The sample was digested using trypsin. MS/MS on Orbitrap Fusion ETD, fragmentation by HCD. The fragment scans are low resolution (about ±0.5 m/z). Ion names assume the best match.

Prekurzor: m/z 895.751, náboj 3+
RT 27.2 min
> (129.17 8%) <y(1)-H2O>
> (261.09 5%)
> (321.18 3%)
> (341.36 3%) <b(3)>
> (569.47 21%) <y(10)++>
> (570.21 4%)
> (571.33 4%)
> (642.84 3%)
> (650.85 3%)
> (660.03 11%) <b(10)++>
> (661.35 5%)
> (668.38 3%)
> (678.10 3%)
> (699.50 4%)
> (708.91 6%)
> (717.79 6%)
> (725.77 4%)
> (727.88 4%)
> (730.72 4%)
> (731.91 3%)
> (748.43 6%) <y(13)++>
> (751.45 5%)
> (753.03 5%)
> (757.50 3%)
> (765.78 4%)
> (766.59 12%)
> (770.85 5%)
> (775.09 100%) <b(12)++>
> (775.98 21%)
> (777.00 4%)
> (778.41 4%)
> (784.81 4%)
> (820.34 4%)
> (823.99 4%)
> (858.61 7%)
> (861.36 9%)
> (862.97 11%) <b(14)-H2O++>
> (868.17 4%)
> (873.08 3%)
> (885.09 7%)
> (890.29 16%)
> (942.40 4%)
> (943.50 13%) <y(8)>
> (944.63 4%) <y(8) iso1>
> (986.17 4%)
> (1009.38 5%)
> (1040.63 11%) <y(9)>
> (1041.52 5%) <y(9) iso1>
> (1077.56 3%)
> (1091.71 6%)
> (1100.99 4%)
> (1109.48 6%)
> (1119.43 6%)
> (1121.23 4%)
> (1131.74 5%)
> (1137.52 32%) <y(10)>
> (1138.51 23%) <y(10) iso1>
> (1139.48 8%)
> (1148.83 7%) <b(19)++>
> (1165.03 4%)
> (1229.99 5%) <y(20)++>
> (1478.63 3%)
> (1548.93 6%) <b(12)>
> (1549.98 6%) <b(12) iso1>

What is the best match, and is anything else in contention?
KVIQWC(cam)THHKDDPPPPEDDENK
Reliability: confident